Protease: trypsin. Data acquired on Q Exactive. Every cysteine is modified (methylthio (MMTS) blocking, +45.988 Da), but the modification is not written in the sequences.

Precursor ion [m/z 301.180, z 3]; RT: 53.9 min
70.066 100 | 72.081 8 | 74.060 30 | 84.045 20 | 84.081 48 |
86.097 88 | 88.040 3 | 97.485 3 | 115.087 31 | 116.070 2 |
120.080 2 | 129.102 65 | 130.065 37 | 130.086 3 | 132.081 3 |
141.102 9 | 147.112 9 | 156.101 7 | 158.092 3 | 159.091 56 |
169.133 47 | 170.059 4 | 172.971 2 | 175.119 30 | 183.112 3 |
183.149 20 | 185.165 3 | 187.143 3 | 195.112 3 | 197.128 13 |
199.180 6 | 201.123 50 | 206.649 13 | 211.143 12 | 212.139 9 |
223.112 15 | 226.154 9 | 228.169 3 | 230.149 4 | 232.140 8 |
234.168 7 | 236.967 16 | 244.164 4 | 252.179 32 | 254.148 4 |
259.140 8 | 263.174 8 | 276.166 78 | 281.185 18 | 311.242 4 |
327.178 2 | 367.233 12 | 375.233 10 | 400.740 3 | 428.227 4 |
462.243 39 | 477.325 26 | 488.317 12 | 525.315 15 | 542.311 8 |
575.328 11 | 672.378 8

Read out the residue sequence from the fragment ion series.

The neutral mass of the precursor (m/z 301.180, 3+) is 900.518 Da.

y ions: C-terminus first, starting mass water plus a proton (19.018):
y1 175.119: +156.101 = R
y2 276.166: +101.047 = T
y3 462.243: +186.077 = W
y4 575.328: +113.085 = L/I
y5 672.378: +97.050 = P
Going from the last y ion to the whole peptide (MH+): 229.15 = a gap that fits K + T (order open)

So far the sequence reads [gap 229.15]PLWTR, with masses in place of the unread parts. L stands for leucine or isoleucine, which have the same mass.

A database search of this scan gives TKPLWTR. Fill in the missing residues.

229.15 = TK (calculated 229.143)
Its calculated mass is 900.518 Da, and the precursor gives 900.518.

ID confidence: high, 99%
Marked peaks: 70.066 [immonium P], 74.060 [a1], 84.081 [immonium K-NH3], 86.097 [immonium L/I], 158.092 [y1-NH3], 159.091 [immonium W], 175.119 [y1], 183.149 [internal-PL-CO], 211.143 [internal-PL], 212.139 [b2-H2O], 223.112 [y3-NH3^2+], 226.154 [internal-KP], 230.149 [b2], 259.140 [y2-NH3], 276.166 [y2], 400.740 [y6^2+], 462.243 [y3], 525.315 [internal-KPLW], 575.328 [y4], 672.378 [y5]